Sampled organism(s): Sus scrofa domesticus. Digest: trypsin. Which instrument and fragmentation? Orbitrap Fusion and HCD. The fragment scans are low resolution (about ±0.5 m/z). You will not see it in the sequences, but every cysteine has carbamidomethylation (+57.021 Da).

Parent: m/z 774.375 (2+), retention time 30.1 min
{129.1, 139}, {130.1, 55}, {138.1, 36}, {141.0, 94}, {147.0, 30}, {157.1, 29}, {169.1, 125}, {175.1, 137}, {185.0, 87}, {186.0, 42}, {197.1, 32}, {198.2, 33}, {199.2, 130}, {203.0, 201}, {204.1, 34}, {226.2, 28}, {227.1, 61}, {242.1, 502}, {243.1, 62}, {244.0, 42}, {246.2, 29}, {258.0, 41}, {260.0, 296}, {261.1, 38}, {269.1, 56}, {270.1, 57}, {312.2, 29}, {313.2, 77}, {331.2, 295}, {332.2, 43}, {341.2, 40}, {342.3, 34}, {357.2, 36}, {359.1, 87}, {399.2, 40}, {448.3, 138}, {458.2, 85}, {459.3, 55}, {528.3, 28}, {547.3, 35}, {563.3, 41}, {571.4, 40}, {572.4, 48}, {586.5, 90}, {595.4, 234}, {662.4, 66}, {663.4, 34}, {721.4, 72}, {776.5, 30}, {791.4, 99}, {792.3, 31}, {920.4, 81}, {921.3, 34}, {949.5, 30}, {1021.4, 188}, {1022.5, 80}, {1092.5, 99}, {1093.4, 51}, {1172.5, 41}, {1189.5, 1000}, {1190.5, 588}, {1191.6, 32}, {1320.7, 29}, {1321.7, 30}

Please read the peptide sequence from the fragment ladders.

In neutral form, the 2+ precursor at m/z 774.375 has a mass of 1546.735 Da.

y fragments, read from the C-terminus, starting with one water and one proton (19.018):
y? 448.3: +429.3 = an unread stretch
y? 563.3: +115.0 = D
y? 662.4: +99.1 = V
y? 791.4: +129.0 = E
y? 920.4: +129.0 = E
y? 1021.4: +101.0 = T
y? 1092.5: +71.1 = A
y? 1189.5: +97.0 = P
What is left from the last y ion to MH+: 358.2 = an unread stretch

Stepping through the b ions from the N-terminus, beginning from a proton (1.007):
b2 203.0: +202.0 = a gap consistent with A + M, or D + S, or T + T
b3 260.0: +57.0 = G
b4 359.1: +99.1 = V

Reading, N- to C-terminus: [gap 202.0]GVPATEEVD[gap 429.3] (unresolved stretches are given as masses).

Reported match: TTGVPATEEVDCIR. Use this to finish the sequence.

The gap of 202.0 is TT, calculated 202.095.
The gap of 429.3 is C[Carbamidomethyl]IR, calculated 429.216.
Its calculated mass is 1546.730 Da, and the precursor gives 1546.735.

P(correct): 99%
Peak labels:
| m/z | ion |
|---|---|
| 157.1 | y1-H2O |
| 175.1 | y1 or a2 |
| 185.0 | b2-H2O |
| 203.0 | b2 |
| 242.1 | b3-H2O |
| 260.0 | b3 |
| 270.1 | y2-H2O |
| 331.2 | a4 |
| 341.2 | b4-H2O |
| 359.1 | b4 |
| 448.3 | y3 |
| 563.3 | y4 |
| 586.5 | y10-H2O^2+ |
| 595.4 | y10^2+ |
| 662.4 | y5 |
| 663.4 | y5 13C |
| 791.4 | y6 |
| 792.3 | y6 13C |
| 920.4 | y7 |
| 921.3 | y7 13C |
| 1021.4 | y8 |
| 1022.5 | y8 13C |
| 1092.5 | y9 |
| 1093.4 | y9 13C |
| 1172.5 | y10-NH3 |
| 1189.5 | y10 |
| 1190.5 | y10 13C |